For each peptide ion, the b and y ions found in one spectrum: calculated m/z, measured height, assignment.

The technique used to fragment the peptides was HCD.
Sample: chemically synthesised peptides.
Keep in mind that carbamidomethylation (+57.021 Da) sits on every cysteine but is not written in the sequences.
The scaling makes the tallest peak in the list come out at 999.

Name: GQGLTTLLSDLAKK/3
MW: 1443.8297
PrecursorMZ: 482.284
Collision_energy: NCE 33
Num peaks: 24
147.1128 160 y1
186.0873 589 b2
230.1681 30 y4^2
243.1088 150 b3
275.2078 220 y2
287.6816 20 y5^2
331.1976 110 y6^2
346.2449 180 y3
356.1928 50 b4
387.7396 130 y7^2
444.2816 110 y8^2
459.3289 250 y4
494.8055 150 y9^2
545.3293 360 y10^2
558.2882 20 b6
574.3559 210 y5
601.8714 40 y11^2
630.3821 270 y12^2
661.3879 999 y6
671.3723 20 b7
774.4720 749 y7
887.5560 320 y8
988.6037 200 y9
1089.6514 120 y10

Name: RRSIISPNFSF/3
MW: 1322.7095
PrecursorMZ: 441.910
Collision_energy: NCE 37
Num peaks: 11
166.0863 500 y1
200.6244 20 b3^2
253.1183 90 y2
257.1664 30 b4^2
313.7085 60 b5^2
357.2245 350 b6^2
405.7509 70 b7^2
462.7723 999 b8^2
536.3065 70 b9^2
810.4944 10 b7
924.5374 120 b8

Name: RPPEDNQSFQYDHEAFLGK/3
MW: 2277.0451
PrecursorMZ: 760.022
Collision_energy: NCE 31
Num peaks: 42
147.1128 370 y1
204.1343 999 y2
254.1611 177 b2
317.2183 403 y3
355.1668 177 b6^2
401.2163 210 y7^2
419.1961 177 b7^2
458.7298 81 y8^2
462.7121 226 b8^2
464.2867 210 y4
480.2565 145 b4
535.3239 193 y5
536.2463 97 b9^2
540.2615 145 y9^2
595.2834 548 b5
604.2908 32 y10^2
664.3665 210 y6
677.8250 64 y11^2
681.8073 32 b11^2
709.3264 306 b6
721.3409 64 y12^2
739.3207 16 b12^2
801.4254 290 y7
807.8502 242 b13^2
837.3849 322 b7
872.3715 677 b14^2
899.9052 129 y15^2
907.8901 838 b15^2
916.4523 274 y8
924.4170 516 b8
981.4243 419 b16^2
1037.9663 97 b17^2
1061.4792 64 y18^2
1066.4771 64 b18^2
1071.4854 274 b9
1079.5156 354 y9
1199.5439 177 b10
1207.5742 145 y10
1354.6426 81 y11
1362.6073 64 b11
1441.6747 48 y12
1477.6343 177 b12

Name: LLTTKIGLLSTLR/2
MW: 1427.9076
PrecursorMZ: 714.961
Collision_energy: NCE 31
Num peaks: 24
175.1190 90 y1
227.1754 360 b2
288.2030 20 y2
328.2231 110 b3
389.2507 30 y3
429.2708 50 b4
476.2827 120 y4
500.8293 130 y9^2
551.3531 120 y10^2
557.3657 120 b5
571.3632 10 b11^2
589.3668 130 y5
601.8770 350 y11^2
658.4190 130 y12^2
670.4498 210 b6
702.4509 110 y6
727.4713 50 b7
759.4723 999 y7
840.5553 30 b8
872.5564 749 y8
953.6394 20 b9
1000.6514 210 y9
1101.6990 140 y10
1202.7467 200 y11

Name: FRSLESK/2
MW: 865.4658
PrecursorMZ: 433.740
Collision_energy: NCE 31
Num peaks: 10
147.1128 340 y1
234.1448 689 y2
304.1768 80 b2
317.1714 20 b5^2
360.2060 20 y6^2
391.2088 80 b3
504.2929 220 b4
563.3035 60 y5
633.3355 999 b5
720.3675 250 b6

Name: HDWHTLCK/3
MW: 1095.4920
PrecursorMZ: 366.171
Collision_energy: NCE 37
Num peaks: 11
147.1128 290 y1
253.0931 999 b2
288.6193 420 b4^2
307.1435 809 y2
329.6707 20 y5^2
339.1432 240 b5^2
420.2275 120 y3
439.1725 230 b3
521.2752 110 y4
576.2314 130 b4
658.3341 30 y5

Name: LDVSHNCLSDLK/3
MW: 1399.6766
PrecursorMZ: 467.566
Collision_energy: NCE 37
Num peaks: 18
147.1128 839 y1
229.1183 270 b2
260.1969 999 y2
375.2238 100 y3
462.2558 180 y4
493.7398 210 y8^2
537.2559 170 y9^2
552.2776 10 b5
571.2507 10 b10^2
575.3399 80 y5
586.7900 40 y10^2
644.3035 50 y11^2
666.3206 20 b6
735.3705 140 y6
826.3512 70 b7
849.4135 260 y7
986.4724 50 y8
1073.5044 60 y9

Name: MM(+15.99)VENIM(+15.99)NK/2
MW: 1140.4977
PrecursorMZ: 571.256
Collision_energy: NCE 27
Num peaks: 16
147.1128 50 y1
261.1557 110 y2
279.0832 629 b2
378.1516 140 b3
408.1911 150 y3
432.2182 10 y7^2
505.7359 250 y8^2
507.1942 40 b4
521.2752 70 y4
621.2371 30 b5
635.3181 220 y5
734.3212 40 b6
764.3607 470 y6
863.4291 999 y7
881.3566 40 b7
1010.4645 120 y8

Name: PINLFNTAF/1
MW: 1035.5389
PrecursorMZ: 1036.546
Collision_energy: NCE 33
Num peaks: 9
211.1441 160 b2
325.1870 999 b3
438.2711 509 b4
452.2140 10 y4
585.3395 150 b5
599.2824 20 y5
699.3824 90 b6
800.4301 50 b7
871.4672 20 b8

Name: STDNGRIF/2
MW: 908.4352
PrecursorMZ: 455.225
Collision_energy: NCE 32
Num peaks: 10
166.0863 130 y1
189.0870 210 b2
279.1703 20 y2
411.7089 20 y7^2
435.2714 30 y3
492.2929 270 y4
606.3358 629 y5
631.2794 70 b6
721.3628 999 y6
822.4105 50 y7

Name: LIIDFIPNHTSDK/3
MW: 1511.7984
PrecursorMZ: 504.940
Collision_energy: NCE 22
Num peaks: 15
147.1128 20 y1
227.1754 749 b2
340.2595 40 b3
399.6907 140 y7^2
450.2195 20 y4
455.2864 20 b4
456.2327 50 y8^2
529.7669 140 y9^2
587.2784 240 y5
602.3548 20 b5
643.8224 999 y11^2
700.3644 60 y12^2
798.3741 250 y7
911.4581 20 y8
1058.5265 10 y9